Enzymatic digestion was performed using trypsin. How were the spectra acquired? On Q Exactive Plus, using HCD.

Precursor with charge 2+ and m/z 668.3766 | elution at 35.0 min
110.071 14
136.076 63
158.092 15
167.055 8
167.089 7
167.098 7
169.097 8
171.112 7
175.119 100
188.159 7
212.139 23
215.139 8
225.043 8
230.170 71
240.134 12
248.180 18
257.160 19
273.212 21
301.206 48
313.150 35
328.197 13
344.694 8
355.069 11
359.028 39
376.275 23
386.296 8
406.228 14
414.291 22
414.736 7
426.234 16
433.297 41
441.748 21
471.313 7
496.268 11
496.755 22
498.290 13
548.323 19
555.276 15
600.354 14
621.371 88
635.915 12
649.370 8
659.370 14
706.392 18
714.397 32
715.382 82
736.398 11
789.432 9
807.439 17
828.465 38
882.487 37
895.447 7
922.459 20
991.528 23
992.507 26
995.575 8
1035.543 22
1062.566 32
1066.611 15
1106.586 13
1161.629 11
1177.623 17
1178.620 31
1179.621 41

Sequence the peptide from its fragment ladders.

The uncharged mass of the precursor at m/z 668.3766 (2+) is 1334.739 Da.

Series: y; read from: C-terminus; start: water plus a proton (19.018):
y1 175.119: +156.101 = R
y(n) 621.371: +446.252 = an open gap
y(n) 736.398: +115.027 = D
y(n) 922.459: +186.061 = possibly W, or A + D, or E + G
y(n) 1035.543: +113.084 = L/I
Subtract the last y ion from the whole peptide (MH+): 300.20 = A with the terminal +229.16

Starting from a proton (1.007), the b series reads from the N-terminus:
b1 301.206: +300.199 = A with the terminal +229.16
b2 414.291: +113.085 = L/I
b3 471.313: +57.022 = G
b4 600.354: +129.041 = E
b5 715.382: +115.028 = D
b6 828.465: +113.083 = L/I
b7 991.528: +163.063 = Y
b8 1062.566: +71.038 = A
b9 1161.629: +99.063 = V
What is left from the last b ion to MH+ less water: 156.11 = R

The matching sequence is [TMT6plex]-ALGEDLYAVR, which has a calculated mass of 1334.740 Da. Note that the steps do not separate L from I.

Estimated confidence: 0.99
Annotated peaks: y1+ 175.119 | y5+ 621.371 | y6+ 736.398 | y8+ 922.459 | y9+ 1035.543 | b1+ 301.206 | b2+ 414.291 | b3+ 471.313 | b4+ 600.354 | b5+ 715.382 | b6+ 828.465 | b7+ 991.528 | b8+ 1062.566 | b9+ 1161.629 | y1-NH3+ 158.092 | y2-NH3+ 257.160 | y3-NH3+ 328.197 | a1+ 273.212 | a2+ 386.296 | parent-H2O++ 659.370 | int. LG 171.112 | imm(Y) 136.076 | intact tag 230.170